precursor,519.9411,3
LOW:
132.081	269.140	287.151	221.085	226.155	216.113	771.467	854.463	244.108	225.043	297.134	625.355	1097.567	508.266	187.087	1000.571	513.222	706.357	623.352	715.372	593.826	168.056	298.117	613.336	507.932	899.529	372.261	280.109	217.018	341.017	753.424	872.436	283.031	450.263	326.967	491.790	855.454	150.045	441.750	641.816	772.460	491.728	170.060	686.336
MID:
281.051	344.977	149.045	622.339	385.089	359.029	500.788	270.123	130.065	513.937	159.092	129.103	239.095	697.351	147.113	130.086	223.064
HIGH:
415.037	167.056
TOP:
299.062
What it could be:
1) QWGWTQGRWPKK - 0.99
Chemical formula: C74H104N22O16; Cleavages seen: 8 of 11; Precursor neutral mass: 1556.801 Da; Residues the ladder does not order: G7-W9, P10-K11
Fragment assignments:
- y1-H2O, 129.103
- y1-NH3, 130.086
- y1, 147.113
- imm(W), 159.092
- a2, 287.151
- b2-H2O, 297.134
- b2-NH3, 298.117
- y3, 372.261
- y7-NH3++, 441.750
- y7++, 450.263
- b8-H2O++, 491.728
- y8-H2O++, 491.790
- y8++, 500.788
- precursor-H2O+++, 513.937
- y9++, 593.826
- y10-H2O++, 613.336
- y10++, 622.339
- b11-H2O++, 697.351
- b11++, 706.357
- y11++, 715.372
- y6, 771.467
- y7, 899.529
- y8, 1000.571

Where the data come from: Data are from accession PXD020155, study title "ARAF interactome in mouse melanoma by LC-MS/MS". Sample from Mus musculus. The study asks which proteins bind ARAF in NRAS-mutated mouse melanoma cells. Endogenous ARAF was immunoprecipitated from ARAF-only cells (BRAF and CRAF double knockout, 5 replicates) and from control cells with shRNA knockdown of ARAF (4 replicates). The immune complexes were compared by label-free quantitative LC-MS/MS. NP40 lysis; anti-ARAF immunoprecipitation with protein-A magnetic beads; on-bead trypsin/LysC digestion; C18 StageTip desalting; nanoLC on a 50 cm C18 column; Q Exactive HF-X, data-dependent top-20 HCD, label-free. The sample: strain: NRAS-mutated mouse melanoma cells; material: cultured melanoma cells; medium: HAM F-12 with 10% fetal bovine serum; extract: anti-ARAF immunoprecipitation, on-bead tryptic digest. Cleavage enzyme: trypsin. MS/MS on Q Exactive HF-X, fragmentation by HCD.